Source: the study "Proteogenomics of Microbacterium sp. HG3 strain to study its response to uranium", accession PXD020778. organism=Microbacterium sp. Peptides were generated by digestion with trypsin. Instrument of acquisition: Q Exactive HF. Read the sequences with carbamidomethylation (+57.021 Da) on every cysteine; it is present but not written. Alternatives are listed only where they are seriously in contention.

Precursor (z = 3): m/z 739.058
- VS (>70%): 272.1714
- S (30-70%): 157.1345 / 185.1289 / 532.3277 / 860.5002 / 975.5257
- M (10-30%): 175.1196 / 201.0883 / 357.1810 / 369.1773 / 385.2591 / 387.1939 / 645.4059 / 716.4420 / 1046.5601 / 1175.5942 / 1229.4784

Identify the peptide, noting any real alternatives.
AIDSLIADGLAEADGSALFLPR
Assignment confidence: 98%

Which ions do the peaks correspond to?
157.1345 = a2; 175.1196 = y1; 185.1289 = b2; 201.0883 = internal-AE; 272.1714 = y2; 369.1773 = b4-H2O; 385.2591 = y3; 387.1939 = b4; 532.3277 = y4; 645.4059 = y5; 716.4420 = y6; 860.5002 = y8; 975.5257 = y9; 1046.5601 = y10; 1175.5942 = y11

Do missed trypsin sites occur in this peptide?
Zero.

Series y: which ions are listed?
y1, y2, y3, y4, y5, y6, y8, y9, y10 and y11.